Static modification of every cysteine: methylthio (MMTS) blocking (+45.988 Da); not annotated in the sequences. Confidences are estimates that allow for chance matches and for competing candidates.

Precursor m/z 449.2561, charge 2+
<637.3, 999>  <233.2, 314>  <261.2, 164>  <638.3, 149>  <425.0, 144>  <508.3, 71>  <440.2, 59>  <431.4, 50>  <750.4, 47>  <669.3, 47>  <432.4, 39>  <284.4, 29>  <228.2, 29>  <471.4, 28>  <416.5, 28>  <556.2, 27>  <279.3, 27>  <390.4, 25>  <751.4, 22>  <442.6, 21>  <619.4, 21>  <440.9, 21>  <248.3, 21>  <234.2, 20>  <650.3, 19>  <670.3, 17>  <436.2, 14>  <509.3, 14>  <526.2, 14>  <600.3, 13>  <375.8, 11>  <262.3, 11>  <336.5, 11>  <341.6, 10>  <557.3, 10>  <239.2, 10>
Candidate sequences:
  FIEFLTK - 0.99
Elemental formula: C45H68N8O11; Precursor error: -3.5 ppm; Observed mass: 896.498 Da; Residues the ladder does not order: F4-L5, T6-K7
Annotation: y2 at 248.3, y4 at 508.3, y5 at 637.3, y6 at 750.4, b2 at 261.2, y5-H2O at 619.4, a2 at 233.2, y4 iso1 at 509.3, y5 iso1 at 638.3

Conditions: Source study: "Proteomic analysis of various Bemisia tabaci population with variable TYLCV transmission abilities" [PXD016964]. This sample is of Bemisia tabaci origin. Sample conditions: material: whole adult insects; medium: cotton seedlings. Proteins were proteolysed with trypsin. Acquisition instrument: LTQ Orbitrap Velos. MS2 resolution: low (0.5 m/z tolerance).